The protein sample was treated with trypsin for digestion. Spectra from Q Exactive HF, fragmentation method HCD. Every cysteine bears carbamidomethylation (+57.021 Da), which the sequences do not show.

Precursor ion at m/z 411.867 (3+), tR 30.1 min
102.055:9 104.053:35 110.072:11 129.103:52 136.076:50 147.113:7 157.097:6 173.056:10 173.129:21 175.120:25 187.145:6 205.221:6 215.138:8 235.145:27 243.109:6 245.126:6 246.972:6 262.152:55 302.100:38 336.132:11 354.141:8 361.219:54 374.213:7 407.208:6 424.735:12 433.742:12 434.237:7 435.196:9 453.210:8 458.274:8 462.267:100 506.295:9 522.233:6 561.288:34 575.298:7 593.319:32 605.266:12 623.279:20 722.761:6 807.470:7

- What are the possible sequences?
    ESHVSTMTVSR - almost certain

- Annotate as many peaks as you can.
  175.120 y1; 262.152 y2; 361.219 y3; 462.267 y4; 354.141 b3; 453.210 b4; 245.126 y2-NH3; 575.298 y5-H2O; 336.132 b3-H2O; 435.196 b4-H2O; 522.233 b5-H2O; 623.279 b6-H2O; 102.055 a1; 104.053 imm(M); 110.072 imm(H)

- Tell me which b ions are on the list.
  b3 and b4.